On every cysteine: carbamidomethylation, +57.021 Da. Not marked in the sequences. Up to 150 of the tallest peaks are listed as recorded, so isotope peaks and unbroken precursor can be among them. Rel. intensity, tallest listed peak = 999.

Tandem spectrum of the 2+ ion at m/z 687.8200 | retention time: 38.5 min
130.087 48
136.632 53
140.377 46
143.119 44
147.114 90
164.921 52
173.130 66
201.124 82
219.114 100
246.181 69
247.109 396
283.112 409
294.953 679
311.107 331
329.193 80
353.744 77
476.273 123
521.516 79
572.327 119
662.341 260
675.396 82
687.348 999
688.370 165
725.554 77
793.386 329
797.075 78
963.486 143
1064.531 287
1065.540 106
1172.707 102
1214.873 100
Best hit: M[Oxidation]YTGLMGETEVK (prob. 99%)
Mods: oxidation on M1
Theoretical neutral mass: 1373.6207 Da
Precursor error: +3.5 ppm
Share of listed intensity explained: 46%
Bond coverage: 7 of 11
Organism: Homo sapiens
Observed mass: 1373.625 Da
Ions assigned: 130.087 is y1-NH3+, 147.114 is y1+, 246.181 is y2+, 247.109 is b2-CH4SO+, 283.112 is a2+, 311.107 is b2+, 476.273 is y4+, 662.341 is y6+, 793.386 is y7+, 963.486 is y9+, 1064.531 is y10+, 1065.540 is y10+ isotope

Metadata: Sample origin: Homo sapiens. The fragmentation method was HCD.